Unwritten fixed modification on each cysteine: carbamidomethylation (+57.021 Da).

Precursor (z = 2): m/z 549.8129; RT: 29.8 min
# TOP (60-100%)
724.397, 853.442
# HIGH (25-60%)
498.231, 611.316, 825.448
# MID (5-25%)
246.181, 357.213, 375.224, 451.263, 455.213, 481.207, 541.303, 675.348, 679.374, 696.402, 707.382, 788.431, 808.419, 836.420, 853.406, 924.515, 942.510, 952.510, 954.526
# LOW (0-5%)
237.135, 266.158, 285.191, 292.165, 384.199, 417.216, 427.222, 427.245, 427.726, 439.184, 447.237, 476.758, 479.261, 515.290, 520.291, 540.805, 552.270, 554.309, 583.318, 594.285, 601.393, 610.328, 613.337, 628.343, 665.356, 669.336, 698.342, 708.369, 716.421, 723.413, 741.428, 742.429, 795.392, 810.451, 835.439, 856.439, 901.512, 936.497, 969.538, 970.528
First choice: RPEDLIEVK
Certainty: near certain, 99%
Other contenders: none found
Formula: C48H83N13O16
Cleavages seen: 7 of 8
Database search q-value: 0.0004
Observed mass: 1097.611 Da
Ions assigned:
* 246.181 = y2
* 375.224 = y3
* 601.393 = y5
* 716.421 = y6
* 942.510 = y8
* 498.231 = b4
* 611.316 = b5
* 724.397 = b6
* 853.442 = b7
* 427.222 = b7 2+
* 952.510 = b8
* 476.758 = b8 2+
* 357.213 = y3-H2O
* 237.135 = b2-NH3
* 481.207 = b4-NH3
* 594.285 = b5-NH3
* 835.439 = b7-H2O
* 836.420 = b7-NH3
* 583.318 = a5
* 696.402 = a6
* 825.448 = a7
* 924.515 = a8
* 540.805 = precursor-H2O 2+
* 541.303 = precursor-NH3 2+
* 455.213 = int(PEDL)

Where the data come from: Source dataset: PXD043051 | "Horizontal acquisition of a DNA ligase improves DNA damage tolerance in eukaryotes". The biological source of the sample is Adineta vaga. Enzymatic digestion was performed using trypsin. The data come from timsTOF Pro.